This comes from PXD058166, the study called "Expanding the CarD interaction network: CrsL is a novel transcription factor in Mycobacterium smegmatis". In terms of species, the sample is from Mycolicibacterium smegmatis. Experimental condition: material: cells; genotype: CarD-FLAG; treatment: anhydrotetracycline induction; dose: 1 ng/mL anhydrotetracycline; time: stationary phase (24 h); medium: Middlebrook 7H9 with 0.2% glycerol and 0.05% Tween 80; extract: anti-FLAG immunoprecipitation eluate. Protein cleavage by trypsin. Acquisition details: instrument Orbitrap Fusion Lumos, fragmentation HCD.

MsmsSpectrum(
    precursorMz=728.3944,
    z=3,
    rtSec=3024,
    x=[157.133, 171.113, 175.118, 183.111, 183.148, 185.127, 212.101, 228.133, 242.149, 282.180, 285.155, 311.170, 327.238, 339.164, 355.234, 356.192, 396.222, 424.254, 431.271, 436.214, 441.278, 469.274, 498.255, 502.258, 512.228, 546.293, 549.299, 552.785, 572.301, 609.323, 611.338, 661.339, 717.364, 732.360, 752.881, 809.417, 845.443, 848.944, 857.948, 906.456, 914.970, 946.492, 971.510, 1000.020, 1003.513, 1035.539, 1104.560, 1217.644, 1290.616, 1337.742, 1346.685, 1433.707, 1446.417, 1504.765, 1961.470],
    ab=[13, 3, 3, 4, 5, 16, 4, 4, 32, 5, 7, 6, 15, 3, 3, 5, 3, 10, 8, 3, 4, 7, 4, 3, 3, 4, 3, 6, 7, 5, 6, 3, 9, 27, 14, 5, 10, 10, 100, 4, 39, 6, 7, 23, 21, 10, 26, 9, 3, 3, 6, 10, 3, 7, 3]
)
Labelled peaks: 175.118 y1; 431.271 y3; 546.293 y4; 732.360 y6; 845.443 y7; 946.492 y8; 1003.513 y9; 502.258 y9++; 1104.560 y10; 552.785 y10++; 1217.644 y11; 609.323 y11++; 1346.685 y12; 1433.707 y13; 717.364 y13++; 1504.765 y14; 752.881 y14++; 809.417 y15++; 857.948 y16++; 914.970 y17++; 971.510 y18++; 1000.020 y19++; 1035.539 y20++; 185.127 b2; 242.149 b3; 355.234 b4; 469.274 b5; 848.944 y16-H2O++; 906.456 y17-NH3++; 549.299 b6-NH3; 157.133 a2; 327.238 a4; 441.278 a5; 171.113 internal-GL; 212.101 internal-NP; 228.133 internal-LN; 282.180 internal-PLA; 285.155 internal-GLN; 356.192 internal-AGLN; 396.222 internal-NPLA; 498.255 internal-PLASE; 611.338 internal-PLASEL
Match: LAGLNPLASELTGTIGEDQKR
Estimated confidence: 99%
Other contenders: none close
Elemental formula: C93H159N27O33
Precursor mass error: +0.9 ppm
Share of listed intensity explained: 90%
Backbone bonds with an ion: 18 of 20
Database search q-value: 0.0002
Protein: Trehalose monomycolate exporter MmpL3 (mmpL3, A0QP27)
Taxon: Mycolicibacterium smegmatis
Neutral mass: 2182.161 Da